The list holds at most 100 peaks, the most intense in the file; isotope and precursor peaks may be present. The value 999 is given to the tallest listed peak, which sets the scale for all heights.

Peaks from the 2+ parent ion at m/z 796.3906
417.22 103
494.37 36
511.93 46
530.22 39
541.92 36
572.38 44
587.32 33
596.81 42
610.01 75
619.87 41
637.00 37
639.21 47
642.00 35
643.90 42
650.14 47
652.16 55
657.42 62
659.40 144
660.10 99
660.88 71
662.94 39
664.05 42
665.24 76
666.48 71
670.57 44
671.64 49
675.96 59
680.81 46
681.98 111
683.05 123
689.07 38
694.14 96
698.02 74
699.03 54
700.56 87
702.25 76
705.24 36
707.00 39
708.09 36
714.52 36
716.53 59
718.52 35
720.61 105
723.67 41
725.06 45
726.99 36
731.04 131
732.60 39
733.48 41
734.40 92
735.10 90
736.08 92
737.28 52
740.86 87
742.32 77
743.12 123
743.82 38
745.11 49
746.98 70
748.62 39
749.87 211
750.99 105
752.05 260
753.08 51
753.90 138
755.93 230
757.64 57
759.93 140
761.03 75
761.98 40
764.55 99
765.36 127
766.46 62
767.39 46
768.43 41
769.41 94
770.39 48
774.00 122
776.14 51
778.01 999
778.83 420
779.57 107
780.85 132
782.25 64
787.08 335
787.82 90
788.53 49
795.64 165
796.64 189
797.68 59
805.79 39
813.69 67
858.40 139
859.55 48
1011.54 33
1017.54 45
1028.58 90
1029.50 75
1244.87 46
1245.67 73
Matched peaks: 417.22 = y3 +NQR | 530.22 = y4 +L | 659.40 = y5 +E | 858.40 = y7 +AQ | 1028.58 = y9 +GL | 734.40 = b7 | 769.41 = y6-H2O | 1011.54 = y9-NH3 | 787.08 = p-H2O++ | 859.55 = y7 M+1 | 1029.50 = y9 M+1
Top hit: M(+15.99)LSSEGLAQELNQR (0.90)
Elemental formula: C64H110N20O25S
Theoretical neutral mass: 1590.7672 Da
Error: -0.3 ppm
Matched intensity: 13%
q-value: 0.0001
Neutral mass: 1590.767 Da
Order not fixed by the main ion series: M1-E5, G6-L7, A8-Q9, N12-R14

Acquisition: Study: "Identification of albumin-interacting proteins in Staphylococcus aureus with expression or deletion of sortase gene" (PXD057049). The origin of the sample is Staphylococcus aureus. Sample details: genotype: wild type; treatment: albumin bait; extract: albumin pull-down. The protein sample was treated with trypsin for digestion. Note that the data were acquired on LTQ Orbitrap Elite with CID fragmentation. Fragments were measured at unit resolution, so match them within 0.5 m/z.